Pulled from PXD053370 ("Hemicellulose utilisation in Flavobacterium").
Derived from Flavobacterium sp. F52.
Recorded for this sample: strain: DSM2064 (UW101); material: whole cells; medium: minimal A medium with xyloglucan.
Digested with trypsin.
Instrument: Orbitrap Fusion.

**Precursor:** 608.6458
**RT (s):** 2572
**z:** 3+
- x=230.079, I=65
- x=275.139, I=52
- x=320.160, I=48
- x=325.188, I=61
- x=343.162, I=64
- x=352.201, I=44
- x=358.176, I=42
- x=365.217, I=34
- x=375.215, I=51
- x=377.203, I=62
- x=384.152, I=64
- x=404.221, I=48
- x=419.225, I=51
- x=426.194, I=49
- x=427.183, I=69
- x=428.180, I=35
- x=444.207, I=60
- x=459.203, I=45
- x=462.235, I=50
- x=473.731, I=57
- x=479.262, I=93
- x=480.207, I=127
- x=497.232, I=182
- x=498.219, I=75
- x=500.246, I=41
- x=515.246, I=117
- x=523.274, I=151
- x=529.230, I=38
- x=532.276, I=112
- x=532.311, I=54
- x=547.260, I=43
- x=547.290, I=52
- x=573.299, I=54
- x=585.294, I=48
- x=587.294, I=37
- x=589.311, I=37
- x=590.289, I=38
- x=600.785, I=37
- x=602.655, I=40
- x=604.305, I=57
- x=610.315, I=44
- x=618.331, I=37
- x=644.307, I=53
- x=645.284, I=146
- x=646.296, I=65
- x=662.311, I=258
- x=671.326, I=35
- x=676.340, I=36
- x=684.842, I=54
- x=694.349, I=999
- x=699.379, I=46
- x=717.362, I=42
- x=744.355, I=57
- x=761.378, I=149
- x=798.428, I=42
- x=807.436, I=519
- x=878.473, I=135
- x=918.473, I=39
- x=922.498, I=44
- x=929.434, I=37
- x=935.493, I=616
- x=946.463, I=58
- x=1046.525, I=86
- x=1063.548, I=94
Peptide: DNLTAFVQGAISQQGFK
Match probability: 99%
Close rivals: nothing close
Precursor mass error: -3.2 ppm | Explained intensity: 75% | Order taken from the database: D1-N2, S12-Q13, Q14-K17
Ion assignments: y4+ 479.262; y6+ 694.349; y7+ 807.436; y7++ 404.221; y8+ 878.473; y9+ 935.493; y10+ 1063.548; y10++ 532.276; b2+ 230.079; b3+ 343.162; b4+ 444.207; b5+ 515.246; b6+ 662.311; b7+ 761.378; b9+ 946.463; y4-NH3+ 462.235; y5-NH3+ 590.289; y6-H2O+ 676.340; y9-NH3+ 918.473; y10-NH3+ 1046.525; y10-H2O++ 523.274; y11-NH3++ 573.299; b4-H2O+ 426.194; b4-NH3+ 427.183; b5-H2O+ 497.232; b5-NH3+ 498.219; b6-H2O+ 644.307; b6-NH3+ 645.284; b7-NH3+ 744.355; b9-NH3+ 929.434; precursor-H2O+++ 602.655; internal TAF 320.160; internal TAFV 419.225